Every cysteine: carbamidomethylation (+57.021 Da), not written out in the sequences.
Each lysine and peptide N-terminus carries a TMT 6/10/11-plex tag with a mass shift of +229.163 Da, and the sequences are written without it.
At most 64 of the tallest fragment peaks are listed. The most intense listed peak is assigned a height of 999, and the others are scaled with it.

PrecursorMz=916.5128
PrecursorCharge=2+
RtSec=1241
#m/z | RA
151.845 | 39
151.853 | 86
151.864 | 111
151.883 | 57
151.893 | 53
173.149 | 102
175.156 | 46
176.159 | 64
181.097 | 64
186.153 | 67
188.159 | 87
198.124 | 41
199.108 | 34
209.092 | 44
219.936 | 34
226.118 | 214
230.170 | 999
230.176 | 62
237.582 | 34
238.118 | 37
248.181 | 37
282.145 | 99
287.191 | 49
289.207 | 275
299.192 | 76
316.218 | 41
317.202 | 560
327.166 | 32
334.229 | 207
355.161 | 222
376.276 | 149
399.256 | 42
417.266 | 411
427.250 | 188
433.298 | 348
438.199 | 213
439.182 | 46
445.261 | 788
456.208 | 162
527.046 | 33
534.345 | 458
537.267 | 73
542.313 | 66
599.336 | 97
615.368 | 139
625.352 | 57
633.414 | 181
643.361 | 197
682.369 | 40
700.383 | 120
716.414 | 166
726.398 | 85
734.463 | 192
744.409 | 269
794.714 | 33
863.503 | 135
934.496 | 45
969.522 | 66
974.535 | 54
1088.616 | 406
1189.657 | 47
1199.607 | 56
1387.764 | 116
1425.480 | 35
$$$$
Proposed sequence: SQPTTPQETVTGK [very high]
Formula: C73[13C]8H136N18[15N]2O27
Calculated monoisotopic mass: 1831.0093 Da
Error: +1.0 ppm
Cleavages seen: 11 of 12
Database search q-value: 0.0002
From protein: Protein piccolo (Pclo, Q9JKS6)
Protein's organism: Rattus norvegicus
Observed mass: 1831.011 Da
Peak assignments: cleaved tag = 230.17, b2 = 445.26, b1 = 317.20, y3 = 534.35, a2 = 417.27, y8 = 1088.62, y2 = 433.30, a1 = 289.21, b5 = 744.41, PQE internal = 355.16, QP internal = 226.12, b4 = 643.36, y5 = 734.46, b2-H2O = 427.25, y4 = 633.41, a5 = 716.41, TPQE internal = 456.21, y1 = 376.28, a4 = 615.37, y6 = 863.50, y11 = 1387.76, b5-H2O = 726.40, b7 = 969.52, b3 = 542.31, PT-H2O internal = 181.10, b4-H2O = 625.35, b9 = 1199.61, y7-NH3 = 974.54, y9 = 1189.66, QP-CO internal = 198.12, PT internal = 199.11, QPT internal = 327.17

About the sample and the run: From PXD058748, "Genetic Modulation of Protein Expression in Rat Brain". In terms of species, the sample is from Rattus norvegicus. Experimental condition: material: whole brain. Protease: trypsin. MS/MS on Orbitrap Fusion, fragmentation by HCD.